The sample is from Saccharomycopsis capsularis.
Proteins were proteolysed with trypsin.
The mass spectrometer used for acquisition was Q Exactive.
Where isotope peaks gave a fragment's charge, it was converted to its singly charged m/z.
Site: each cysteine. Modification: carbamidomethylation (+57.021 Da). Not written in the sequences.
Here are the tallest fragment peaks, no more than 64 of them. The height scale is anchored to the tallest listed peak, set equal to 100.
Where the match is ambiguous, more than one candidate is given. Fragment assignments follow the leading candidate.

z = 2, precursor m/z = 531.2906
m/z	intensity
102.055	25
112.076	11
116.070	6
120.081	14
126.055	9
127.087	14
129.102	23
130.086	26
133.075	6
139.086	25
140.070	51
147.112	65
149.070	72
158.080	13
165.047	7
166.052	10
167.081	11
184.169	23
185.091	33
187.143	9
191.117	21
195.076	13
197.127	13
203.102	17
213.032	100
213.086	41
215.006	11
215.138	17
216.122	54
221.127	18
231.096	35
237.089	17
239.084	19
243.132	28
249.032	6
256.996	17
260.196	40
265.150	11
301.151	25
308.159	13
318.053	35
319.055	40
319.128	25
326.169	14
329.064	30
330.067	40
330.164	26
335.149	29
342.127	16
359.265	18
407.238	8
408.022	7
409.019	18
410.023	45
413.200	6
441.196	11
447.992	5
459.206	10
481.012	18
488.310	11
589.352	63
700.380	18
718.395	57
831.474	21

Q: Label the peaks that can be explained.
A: 147.112 is y1, 589.352 is y5, 718.395 is y6, 213.086 is b2-H2O, 260.196 is y2, 231.096 is b2, 130.086 is y1-NH3, 330.164 is internal TEV, 102.055 is a1, 129.102 is y1-H2O, 831.474 is y7, 700.380 is y6-H2O, 359.265 is y3, 203.102 is a2, 326.169 is b3-H2O, 488.310 is y4, 459.206 is internal ETEV, 407.238 is y7-H2O^2

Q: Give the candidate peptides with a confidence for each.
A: ETLETEVIK
Conf.: 0.99

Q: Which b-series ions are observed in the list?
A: b2.

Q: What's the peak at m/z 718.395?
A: m/z 718.395 is labelled y6, which refers to the last 6 residues (ETEVIK), charge 1+.

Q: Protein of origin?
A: Vacuolar protein sorting-associated protein 1 (DASC09_013730, A0AAV5QIS5, Saccharomycopsis crataegensis), residues 591 to 599.

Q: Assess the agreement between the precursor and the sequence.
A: With a calculated m/z of 531.2899, the error comes to +1.4 ppm.